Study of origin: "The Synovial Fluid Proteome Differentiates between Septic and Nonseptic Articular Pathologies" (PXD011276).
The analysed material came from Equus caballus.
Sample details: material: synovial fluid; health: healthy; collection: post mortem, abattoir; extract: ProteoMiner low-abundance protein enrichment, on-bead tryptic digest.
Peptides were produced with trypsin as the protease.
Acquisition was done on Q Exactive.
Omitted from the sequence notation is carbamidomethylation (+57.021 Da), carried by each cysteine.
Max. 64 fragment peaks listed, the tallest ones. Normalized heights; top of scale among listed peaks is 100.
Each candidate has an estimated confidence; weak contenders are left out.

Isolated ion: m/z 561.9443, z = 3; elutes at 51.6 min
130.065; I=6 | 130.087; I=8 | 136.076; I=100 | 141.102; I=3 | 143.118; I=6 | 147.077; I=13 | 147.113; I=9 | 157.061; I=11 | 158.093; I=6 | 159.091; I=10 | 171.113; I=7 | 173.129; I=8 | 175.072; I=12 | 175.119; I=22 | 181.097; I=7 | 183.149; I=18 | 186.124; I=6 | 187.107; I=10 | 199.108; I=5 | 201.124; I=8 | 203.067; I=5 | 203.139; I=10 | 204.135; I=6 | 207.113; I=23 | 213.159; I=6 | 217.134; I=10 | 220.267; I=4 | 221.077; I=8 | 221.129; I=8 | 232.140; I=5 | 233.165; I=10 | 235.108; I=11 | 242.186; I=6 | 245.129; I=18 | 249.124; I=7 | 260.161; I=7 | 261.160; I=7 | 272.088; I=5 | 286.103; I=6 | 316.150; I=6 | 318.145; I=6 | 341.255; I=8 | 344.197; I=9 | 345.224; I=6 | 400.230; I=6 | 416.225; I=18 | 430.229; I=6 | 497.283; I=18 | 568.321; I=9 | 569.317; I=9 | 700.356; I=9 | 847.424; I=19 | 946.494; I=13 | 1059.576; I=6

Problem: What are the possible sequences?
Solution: SSDSTFLVFMSHGIR (99%)

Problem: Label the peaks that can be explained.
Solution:
m/z 147.08: a2
m/z 157.06: b2-H2O
m/z 158.09: y1-NH3
m/z 175.07: b2
m/z 175.12: y1
m/z 272.09: b3-H2O
m/z 345.22: y3
m/z 569.32: y5
m/z 700.36: y6
m/z 847.42: y7
m/z 946.49: y8
m/z 1059.58: y9